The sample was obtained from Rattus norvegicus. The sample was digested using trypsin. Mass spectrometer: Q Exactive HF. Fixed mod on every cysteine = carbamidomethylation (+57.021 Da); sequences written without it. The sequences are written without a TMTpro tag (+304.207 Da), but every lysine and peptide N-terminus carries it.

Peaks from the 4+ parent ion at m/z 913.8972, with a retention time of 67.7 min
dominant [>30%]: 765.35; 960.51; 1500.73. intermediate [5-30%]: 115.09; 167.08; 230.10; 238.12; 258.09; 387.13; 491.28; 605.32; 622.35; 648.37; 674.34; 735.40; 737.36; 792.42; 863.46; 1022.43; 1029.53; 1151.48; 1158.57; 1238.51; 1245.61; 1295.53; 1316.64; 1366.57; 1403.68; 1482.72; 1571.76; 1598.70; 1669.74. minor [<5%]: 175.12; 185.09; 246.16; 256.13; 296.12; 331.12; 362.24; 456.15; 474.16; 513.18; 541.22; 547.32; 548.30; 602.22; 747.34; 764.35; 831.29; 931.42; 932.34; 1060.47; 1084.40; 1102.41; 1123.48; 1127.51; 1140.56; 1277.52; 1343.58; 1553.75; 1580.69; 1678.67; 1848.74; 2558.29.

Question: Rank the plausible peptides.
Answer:
1. GEGGCPCESGAGGDTSTVAPSASES[+79.9663]PAGSTSTLAR 0.99

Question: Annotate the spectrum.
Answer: y1 (175.12), y2 (246.16), y5 (547.32), y6 (648.37), y7 (735.40), y8 (792.42), y9 (863.46), y10 (960.51), y11 (1127.51), y13 (1343.58), y16 (1598.70), y17 (1669.74), b1 (362.24), b2 (491.28), b3 (548.30), b4 (605.32), b5 (765.35), b7 (1022.43), b8 (1151.48), b9 (1238.51), b10 (1295.53), b11 (1366.57), y11-H3PO4 (1029.53), y12-H3PO4 (1158.57), y13-H3PO4 (1245.61), y14-H3PO4 (1316.64), y15-H3PO4 (1403.68), y16-H3PO4 (1500.73), y16-H2O (1580.69), y17-H3PO4 (1571.76), b5-H2O (747.34), b10-H2O (1277.52), b15-H2O (1678.67), a5 (737.36), a8 (1123.48), internal PS-H2O (167.08), internal PS (185.09), internal CP-CO (230.10), internal APS-H2O (238.12), internal APS (256.13), internal CP (258.09), internal GGDT (331.12), internal PCE (387.13), internal PCES (474.16), internal PCESGA (602.22)

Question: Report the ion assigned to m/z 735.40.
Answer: Assignment for m/z 735.40: y7, i.e. the last 7 residues (STSTLAR), charge 1+.

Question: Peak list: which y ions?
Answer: y1, y2, y5, y6, y7, y8, y9, y10, y11, y13, y16 and y17.

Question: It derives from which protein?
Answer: Transmembrane protein 132A (Tmem132a, Q80WF4), residues 916 to 950.

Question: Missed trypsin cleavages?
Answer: The peptide contains none.